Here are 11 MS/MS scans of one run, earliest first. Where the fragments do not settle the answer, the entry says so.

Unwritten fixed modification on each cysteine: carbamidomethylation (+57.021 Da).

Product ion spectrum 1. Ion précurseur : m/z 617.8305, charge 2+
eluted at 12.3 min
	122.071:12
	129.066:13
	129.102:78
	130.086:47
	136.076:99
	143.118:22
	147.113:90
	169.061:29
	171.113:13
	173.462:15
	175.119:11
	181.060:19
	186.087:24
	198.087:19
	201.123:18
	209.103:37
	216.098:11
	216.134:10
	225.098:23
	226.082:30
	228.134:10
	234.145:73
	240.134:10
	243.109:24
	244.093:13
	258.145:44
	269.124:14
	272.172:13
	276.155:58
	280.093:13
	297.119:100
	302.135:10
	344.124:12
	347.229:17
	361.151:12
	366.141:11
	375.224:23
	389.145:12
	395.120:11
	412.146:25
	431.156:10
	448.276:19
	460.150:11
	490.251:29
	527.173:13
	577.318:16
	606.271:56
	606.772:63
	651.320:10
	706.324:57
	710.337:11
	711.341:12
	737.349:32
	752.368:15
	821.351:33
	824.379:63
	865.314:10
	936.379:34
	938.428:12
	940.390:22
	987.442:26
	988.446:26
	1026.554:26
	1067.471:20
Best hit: none found

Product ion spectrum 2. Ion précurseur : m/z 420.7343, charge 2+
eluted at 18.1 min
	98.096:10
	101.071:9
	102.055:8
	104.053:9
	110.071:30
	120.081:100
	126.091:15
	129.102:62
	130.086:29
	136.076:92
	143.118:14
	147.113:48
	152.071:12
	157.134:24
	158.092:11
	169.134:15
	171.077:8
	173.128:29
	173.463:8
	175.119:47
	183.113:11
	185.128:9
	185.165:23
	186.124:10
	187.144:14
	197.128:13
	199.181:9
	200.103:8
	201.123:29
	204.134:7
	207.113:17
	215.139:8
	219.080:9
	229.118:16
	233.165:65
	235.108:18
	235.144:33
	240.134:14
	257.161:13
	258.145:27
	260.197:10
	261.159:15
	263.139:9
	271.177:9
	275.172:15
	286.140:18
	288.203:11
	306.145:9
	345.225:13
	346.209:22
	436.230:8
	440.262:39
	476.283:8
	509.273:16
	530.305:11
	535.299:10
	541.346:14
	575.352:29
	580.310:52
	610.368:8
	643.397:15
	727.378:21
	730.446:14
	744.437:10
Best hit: LFAYAQK
ID confidence: 95%
Next best: none
PTMs: none
Explained intensity: 45%
Peaks accounted for:
  147.11 y1
  275.17 y2
  346.21 y3
  509.27 y4
  580.31 y5
  727.38 y6
  261.16 b2
  129.10 y1-H2O
  130.09 y1-NH3
  257.16 y2-H2O
  258.15 y2-NH3
  233.17 a2
  306.15 internal AYA
  101.07 immonium Q
  120.08 immonium F
  136.08 immonium Y

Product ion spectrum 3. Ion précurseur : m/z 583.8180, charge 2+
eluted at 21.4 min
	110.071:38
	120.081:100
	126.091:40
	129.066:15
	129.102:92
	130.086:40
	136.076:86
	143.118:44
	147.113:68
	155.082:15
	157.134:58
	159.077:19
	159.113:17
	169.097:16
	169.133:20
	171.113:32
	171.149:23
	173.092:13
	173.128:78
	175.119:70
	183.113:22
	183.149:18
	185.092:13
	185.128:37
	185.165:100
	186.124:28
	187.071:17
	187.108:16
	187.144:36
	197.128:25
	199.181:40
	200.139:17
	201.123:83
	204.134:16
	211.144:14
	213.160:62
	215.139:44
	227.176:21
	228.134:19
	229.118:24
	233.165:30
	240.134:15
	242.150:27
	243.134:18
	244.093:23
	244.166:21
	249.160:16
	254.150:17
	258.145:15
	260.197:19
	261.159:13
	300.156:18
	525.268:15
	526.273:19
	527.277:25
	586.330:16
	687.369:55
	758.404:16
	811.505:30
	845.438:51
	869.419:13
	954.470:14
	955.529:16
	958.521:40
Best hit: no reliable match

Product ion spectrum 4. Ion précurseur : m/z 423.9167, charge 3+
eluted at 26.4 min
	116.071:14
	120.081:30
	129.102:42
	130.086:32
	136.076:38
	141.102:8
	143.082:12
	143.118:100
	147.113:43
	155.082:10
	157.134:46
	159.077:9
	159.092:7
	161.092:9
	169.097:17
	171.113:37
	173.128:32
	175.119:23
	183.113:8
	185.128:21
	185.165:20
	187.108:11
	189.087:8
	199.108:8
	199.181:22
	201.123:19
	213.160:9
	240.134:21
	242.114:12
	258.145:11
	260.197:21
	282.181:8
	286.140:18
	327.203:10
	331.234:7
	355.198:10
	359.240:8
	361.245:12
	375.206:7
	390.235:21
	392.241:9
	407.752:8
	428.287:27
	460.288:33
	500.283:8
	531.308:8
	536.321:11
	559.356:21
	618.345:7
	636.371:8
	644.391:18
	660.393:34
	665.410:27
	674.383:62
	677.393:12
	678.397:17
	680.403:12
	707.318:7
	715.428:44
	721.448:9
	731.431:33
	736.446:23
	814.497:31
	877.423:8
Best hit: TPGSIVAIRPMK
ID confidence: 99%
Next best: none
PTMs: none
Explained intensity: 24%
Peaks accounted for:
  147.11 y1
  375.21 y3
  531.31 y4
  644.39 y5
  715.43 y6
  814.50 y7
  407.75 y7^2+
  536.32 y10^2+
  390.24 y11^3+
  199.11 b2
  129.10 y1-H2O
  130.09 y1-NH3
  171.11 a2

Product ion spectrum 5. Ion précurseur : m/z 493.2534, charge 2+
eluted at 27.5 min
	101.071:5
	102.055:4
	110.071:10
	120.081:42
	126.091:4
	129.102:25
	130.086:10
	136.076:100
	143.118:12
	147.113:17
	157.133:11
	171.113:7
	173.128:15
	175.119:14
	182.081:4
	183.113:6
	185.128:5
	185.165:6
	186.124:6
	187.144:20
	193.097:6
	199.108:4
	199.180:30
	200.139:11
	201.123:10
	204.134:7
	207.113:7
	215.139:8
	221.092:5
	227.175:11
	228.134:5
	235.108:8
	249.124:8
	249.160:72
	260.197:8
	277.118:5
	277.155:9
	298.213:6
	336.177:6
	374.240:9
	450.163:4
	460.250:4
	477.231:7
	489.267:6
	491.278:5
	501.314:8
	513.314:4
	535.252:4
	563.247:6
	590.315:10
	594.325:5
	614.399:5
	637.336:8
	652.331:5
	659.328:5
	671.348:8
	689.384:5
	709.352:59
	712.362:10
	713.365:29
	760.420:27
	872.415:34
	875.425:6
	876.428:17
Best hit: IYGYDNLK
ID confidence: 99%
Next best: none
PTMs: none
Explained intensity: 43%
Peaks accounted for:
  147.11 y1
  260.20 y2
  374.24 y3
  489.27 y4
  652.33 y5
  709.35 y6
  872.42 y7
  277.16 b2
  129.10 y1-H2O
  130.09 y1-NH3
  249.16 a2
  450.16 internal GYDN
  136.08 immonium Y

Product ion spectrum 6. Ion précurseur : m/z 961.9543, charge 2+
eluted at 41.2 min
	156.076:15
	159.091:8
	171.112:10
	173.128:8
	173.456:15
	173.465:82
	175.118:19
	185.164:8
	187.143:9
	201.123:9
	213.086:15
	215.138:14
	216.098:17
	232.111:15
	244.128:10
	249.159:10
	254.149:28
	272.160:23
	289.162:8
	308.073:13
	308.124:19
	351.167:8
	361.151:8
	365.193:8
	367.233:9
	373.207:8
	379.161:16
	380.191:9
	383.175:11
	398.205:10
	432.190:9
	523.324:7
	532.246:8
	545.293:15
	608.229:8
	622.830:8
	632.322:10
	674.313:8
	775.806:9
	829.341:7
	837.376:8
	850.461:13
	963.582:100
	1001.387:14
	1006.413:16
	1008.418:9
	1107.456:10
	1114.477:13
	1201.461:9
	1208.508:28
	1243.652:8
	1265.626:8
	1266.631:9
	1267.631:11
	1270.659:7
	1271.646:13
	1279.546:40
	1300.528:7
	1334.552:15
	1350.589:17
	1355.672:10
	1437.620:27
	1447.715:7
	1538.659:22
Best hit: not identified

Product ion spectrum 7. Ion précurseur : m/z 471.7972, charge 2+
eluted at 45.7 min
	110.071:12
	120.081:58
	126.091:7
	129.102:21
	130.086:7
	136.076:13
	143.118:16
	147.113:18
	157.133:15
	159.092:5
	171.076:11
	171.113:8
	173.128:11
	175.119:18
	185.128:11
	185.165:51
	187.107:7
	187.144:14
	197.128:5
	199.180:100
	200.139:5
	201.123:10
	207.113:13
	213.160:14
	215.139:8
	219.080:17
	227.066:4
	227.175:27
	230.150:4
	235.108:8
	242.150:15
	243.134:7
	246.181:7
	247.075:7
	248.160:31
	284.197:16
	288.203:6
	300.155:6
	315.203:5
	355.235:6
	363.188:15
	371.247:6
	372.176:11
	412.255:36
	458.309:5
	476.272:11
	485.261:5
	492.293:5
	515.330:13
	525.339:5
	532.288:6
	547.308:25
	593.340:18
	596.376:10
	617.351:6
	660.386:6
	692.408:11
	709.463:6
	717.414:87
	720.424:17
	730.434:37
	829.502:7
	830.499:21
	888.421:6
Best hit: LLVEEIVK
ID confidence: 35%
Next best: LLVEELVK (prob. 35%)
Mass alone cannot separate the I and L versions.
Peaks accounted for under the best match:
  147.11 y1
  246.18 y2
  617.35 y5
  829.50 y7
  227.18 b2
  129.10 y1-H2O
  130.09 y1-NH3
  199.18 a2
Probable second peptide in the scan: FSIALPPAK/2 at m/z 472.28, with b2 235.11, y3 315.20, y4 412.26, y5 525.34, y6 596.38, y7 709.46

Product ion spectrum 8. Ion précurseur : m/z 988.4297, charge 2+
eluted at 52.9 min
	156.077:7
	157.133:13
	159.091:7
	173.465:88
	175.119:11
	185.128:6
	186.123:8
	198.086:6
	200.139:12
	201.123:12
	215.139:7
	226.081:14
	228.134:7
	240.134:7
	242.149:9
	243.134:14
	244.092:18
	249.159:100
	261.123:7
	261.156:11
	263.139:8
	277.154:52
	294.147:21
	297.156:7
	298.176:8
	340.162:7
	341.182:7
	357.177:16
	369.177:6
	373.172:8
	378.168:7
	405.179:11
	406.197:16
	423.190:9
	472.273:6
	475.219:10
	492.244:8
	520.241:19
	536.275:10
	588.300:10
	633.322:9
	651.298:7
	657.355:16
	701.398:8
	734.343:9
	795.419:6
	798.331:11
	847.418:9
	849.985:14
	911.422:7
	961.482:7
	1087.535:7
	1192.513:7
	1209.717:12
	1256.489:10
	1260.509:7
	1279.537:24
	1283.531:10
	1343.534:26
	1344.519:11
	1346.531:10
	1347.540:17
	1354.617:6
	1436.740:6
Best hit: YIENISDDDIM[Oxidation]DLEM[Oxidation]K
ID confidence: 99%
Next best: none
PTMs: oxidation on M11 and oxidation on M15
Explained intensity: 44%
Peaks accounted for:
  294.15 y2
  423.19 y3
  536.28 y4
  651.30 y5
  798.33 y6
  911.42 y7
  1256.49 y10
  1343.53 y11
  277.15 b2
  406.20 b3
  520.24 b4
  633.32 b5
  405.18 y3-H2O
  472.27 y4-CH4SO
  734.34 y6-CH4SO
  847.42 y7-CH4SO
  1279.54 y11-CH4SO
  249.16 a2
  492.24 a4
  357.18 internal IEN

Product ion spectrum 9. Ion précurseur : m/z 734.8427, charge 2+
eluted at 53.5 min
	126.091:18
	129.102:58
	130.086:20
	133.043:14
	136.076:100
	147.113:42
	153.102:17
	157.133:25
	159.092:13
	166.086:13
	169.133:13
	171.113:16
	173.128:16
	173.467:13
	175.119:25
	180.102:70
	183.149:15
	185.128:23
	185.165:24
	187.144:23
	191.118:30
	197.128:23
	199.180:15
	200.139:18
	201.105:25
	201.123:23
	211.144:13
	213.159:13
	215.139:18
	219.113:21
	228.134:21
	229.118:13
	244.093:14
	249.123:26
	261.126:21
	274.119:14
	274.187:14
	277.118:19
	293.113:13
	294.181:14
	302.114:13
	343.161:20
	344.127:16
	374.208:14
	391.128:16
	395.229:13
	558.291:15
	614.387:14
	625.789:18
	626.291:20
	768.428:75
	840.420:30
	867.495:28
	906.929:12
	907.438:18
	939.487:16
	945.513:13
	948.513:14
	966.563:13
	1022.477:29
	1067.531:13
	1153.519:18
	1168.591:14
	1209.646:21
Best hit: no reliable match

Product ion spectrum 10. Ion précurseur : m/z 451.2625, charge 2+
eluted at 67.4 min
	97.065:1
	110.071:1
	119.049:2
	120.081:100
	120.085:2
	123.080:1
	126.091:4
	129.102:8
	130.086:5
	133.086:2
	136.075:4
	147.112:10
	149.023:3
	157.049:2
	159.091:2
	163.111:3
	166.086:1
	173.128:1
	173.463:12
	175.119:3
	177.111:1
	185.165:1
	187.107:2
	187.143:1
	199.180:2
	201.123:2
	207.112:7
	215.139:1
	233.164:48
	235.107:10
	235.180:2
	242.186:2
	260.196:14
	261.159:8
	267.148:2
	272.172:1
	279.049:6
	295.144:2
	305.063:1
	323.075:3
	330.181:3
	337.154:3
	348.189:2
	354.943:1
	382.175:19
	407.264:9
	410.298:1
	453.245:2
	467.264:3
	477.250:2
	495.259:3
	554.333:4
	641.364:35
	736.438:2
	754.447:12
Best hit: FLSFFLK
ID confidence: 90%
Next best: none
PTMs: none
Explained intensity: 81%
Peaks accounted for:
  147.11 y1
  260.20 y2
  407.26 y3
  554.33 y4
  641.36 y5
  754.45 y6
  261.16 b2
  348.19 b3
  495.26 b4
  129.10 y1-H2O
  130.09 y1-NH3
  242.19 y2-H2O
  736.44 y6-H2O
  330.18 b3-H2O
  477.25 b4-H2O
  233.16 a2
  467.26 a4
  173.13 internal LS-CO
  201.12 internal LS
  207.11 internal SF-CO
  235.11 internal SF
  267.15 internal FF-CO
  295.14 internal FF
  382.18 internal SFF
  120.08 immonium F

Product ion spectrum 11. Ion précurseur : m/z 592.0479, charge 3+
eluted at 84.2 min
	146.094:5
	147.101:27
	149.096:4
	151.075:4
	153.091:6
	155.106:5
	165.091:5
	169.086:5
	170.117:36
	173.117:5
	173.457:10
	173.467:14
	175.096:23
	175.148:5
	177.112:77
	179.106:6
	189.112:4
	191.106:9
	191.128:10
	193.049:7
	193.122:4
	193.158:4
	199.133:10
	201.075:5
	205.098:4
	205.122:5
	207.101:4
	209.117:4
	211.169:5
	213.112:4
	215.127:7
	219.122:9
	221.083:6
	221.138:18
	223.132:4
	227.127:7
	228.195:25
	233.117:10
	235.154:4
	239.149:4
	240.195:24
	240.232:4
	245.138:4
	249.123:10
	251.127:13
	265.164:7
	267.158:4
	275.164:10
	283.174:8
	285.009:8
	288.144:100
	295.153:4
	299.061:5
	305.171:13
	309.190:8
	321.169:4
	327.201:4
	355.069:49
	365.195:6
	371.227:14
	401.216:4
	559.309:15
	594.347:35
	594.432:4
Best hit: unidentified

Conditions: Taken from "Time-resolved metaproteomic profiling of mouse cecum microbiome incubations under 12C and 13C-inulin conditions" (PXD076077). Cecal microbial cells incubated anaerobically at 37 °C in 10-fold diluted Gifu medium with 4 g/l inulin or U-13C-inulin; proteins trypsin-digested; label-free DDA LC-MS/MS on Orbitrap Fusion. Proteolysis: trypsin. Instrument: Orbitrap Fusion (fragmentation by HCD).